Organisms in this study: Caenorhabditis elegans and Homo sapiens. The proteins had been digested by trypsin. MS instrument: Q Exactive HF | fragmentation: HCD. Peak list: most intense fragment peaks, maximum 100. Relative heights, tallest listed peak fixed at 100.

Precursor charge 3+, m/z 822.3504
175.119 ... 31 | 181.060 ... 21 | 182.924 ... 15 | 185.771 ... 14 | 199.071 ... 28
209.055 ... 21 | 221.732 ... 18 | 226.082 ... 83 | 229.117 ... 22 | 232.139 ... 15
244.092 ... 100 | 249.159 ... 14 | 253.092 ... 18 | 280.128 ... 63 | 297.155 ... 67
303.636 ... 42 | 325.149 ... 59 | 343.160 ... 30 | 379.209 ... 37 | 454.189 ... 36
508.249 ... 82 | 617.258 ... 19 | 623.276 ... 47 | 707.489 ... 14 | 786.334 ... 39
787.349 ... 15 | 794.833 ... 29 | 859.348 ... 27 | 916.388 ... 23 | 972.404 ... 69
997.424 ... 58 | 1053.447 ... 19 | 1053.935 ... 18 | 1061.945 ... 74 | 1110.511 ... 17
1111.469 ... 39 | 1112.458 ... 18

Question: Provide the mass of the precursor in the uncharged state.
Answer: Neutral mass = 3 × (m/z − 1.00728) = 2464.029 Da.

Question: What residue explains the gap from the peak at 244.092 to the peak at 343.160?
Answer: The residue matching the gap of 99.068 is valine (V), residue mass 99.068.

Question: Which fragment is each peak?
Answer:
y1 +R	175.119
y2 +G	232.139
y3 +F	379.209
y4 +E	508.249
y5 +D	623.276
y6 +Y	786.334
y8 +GE	972.404
y13++	794.833
y14++ +E	859.348
y16++ +YI	997.424
y17++ +E	1061.945
y18++ +V	1111.469
b2 +EN	244.092
b3 +V	343.160
b2-H2O	226.082
b3-H2O	325.149
b4-H2O	454.189
b5-H2O	617.258
int VE	229.117

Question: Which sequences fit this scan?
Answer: ENVEYIEREESDGEYDEFGR (99%)

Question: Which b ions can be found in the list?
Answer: b2 and b3.

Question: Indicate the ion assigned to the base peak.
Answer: The ion at m/z 244.092 is b2, corresponding to the first 2 residues (EN), charge 1+.

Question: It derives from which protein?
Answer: Zinc finger Ran-binding domain-containing protein 2 (ZRANB2, O95218, Homo sapiens), residues 110 to 129.

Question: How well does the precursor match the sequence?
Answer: -0.4 ppm, based on a calculated m/z of 822.3507.